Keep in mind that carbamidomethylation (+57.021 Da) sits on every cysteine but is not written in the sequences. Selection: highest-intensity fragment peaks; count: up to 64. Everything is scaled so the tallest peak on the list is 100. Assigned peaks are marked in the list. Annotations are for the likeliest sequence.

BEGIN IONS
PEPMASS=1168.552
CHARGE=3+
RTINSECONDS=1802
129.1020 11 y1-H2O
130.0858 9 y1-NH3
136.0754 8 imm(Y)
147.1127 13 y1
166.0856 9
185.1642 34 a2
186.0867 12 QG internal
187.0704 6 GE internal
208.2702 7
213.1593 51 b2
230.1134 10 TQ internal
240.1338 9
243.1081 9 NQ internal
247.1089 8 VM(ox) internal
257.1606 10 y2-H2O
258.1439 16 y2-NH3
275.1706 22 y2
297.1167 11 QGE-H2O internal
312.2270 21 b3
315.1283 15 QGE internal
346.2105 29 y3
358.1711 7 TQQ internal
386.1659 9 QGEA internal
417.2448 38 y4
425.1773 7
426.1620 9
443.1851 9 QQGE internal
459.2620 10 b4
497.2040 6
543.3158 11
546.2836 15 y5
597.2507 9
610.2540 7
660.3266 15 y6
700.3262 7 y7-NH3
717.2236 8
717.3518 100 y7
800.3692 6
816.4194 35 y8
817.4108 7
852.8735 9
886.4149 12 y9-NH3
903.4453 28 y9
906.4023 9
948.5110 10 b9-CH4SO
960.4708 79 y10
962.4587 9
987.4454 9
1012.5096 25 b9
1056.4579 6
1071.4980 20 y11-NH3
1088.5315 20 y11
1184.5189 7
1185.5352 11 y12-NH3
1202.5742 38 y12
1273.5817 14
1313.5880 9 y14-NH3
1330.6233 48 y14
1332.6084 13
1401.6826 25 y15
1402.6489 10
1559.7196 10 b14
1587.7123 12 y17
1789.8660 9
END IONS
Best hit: LVVM(ox)SESLHPEASYTQQGEAGANQGSVGNEAAQK
Match confidence: 0.99
Other contenders: none found
PTMs: oxidation on M4 | Molecular formula: C145H231N43O56S | Theoretical neutral mass: 3502.6271 Da | Intensity explained: 82% | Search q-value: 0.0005 | Protein: L-type lectin-like domain-containing protein (BJF96_g3183, A0A2J8FIW8) | Protein positions: 234-267 | Organism: Verticillium dahliae | Neutral mass: 3502.634 Da

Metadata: Digestion: trypsin. MS2 spectra: HCD, acquired on Q Exactive.